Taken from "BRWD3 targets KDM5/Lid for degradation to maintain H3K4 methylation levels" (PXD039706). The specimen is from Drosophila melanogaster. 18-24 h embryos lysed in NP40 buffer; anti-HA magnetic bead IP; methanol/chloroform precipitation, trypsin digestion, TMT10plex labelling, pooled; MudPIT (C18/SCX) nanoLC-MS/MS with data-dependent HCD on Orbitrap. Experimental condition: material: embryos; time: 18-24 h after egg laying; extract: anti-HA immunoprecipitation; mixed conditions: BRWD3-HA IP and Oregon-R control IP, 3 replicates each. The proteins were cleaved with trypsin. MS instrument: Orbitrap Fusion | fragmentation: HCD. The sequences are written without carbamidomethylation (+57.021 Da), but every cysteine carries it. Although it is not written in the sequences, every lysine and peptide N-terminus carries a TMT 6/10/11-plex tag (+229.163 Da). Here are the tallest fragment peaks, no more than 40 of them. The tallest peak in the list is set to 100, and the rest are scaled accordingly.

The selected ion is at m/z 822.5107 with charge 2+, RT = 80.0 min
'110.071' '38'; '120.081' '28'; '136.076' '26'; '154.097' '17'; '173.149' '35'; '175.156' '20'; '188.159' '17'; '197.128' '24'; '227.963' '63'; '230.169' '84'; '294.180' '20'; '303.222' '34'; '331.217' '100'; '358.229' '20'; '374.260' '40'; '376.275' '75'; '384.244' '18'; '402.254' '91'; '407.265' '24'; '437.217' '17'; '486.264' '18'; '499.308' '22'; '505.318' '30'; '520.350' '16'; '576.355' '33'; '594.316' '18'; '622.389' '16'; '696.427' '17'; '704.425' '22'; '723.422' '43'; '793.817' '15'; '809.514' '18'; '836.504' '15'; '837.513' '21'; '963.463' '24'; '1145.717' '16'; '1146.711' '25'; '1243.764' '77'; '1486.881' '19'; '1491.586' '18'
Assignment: TAPPVLIFAEK (99%)
Modified residues: only the fixed ones | Theoretical neutral mass: 1643.0064 Da | Precursor mass error: +0.3 ppm | Share of listed intensity explained: 56% | Species: Drosophila melanogaster
Labelled peaks: 376.28: y1; 505.32: y2; 576.36: y3; 723.42: y4; 836.50: y5; 1145.72: y8; 331.22: b1; 402.25: b2; 499.31: b3; 384.24: b2-H2O; 303.22: a1; 374.26: a2; 197.13: PV internal; 294.18: PPV internal; 407.27: PPVL internal; 520.35: PPVLI internal; 120.08: imm F; 230.17: cleaved tag